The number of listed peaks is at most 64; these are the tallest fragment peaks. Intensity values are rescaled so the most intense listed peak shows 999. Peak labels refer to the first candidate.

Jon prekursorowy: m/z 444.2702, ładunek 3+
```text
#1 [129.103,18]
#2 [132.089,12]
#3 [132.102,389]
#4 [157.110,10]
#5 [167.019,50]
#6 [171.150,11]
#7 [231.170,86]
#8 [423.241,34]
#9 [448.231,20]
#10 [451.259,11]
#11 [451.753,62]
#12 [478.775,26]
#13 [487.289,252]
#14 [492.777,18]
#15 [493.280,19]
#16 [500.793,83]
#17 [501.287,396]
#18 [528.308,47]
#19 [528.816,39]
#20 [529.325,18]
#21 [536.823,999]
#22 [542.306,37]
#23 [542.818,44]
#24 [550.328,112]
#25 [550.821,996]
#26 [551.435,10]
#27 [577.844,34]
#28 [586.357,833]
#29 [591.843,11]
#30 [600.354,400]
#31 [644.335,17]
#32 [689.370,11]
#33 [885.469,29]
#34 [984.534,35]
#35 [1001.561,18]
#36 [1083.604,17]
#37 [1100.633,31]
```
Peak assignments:
y1 132.102
y2 231.170
b3 448.231
b5 689.370
b6++ 423.241
b7++ 451.753
b8 1001.561
b8++ 501.287
b9 1100.633
b9++ 550.821
b10++ 600.354
b7-NH3 885.469
b8-NH3 984.534
b8-NH3++ 492.777
b9-NH3 1083.604
b9-NH3++ 542.306
b10-NH3++ 591.843
b8-NH3++ M+1 493.280
Likeliest peptide: RYQLQRGVVVL
Confidence in the match: 99%
Mods: none
Calculated mass: 1329.7881 Da
Mass error: +0.5 ppm
Intensity explained: 50%
Bond coverage: 7 of 10
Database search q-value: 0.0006
Observed mass: 1329.789 Da

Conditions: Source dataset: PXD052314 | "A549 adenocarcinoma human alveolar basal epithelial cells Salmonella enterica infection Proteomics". Species listed for the study: Escherichia coli and Homo sapiens. Which protease was used? None; the peptides were measured undigested. Setup: Orbitrap Exploris 480, HCD.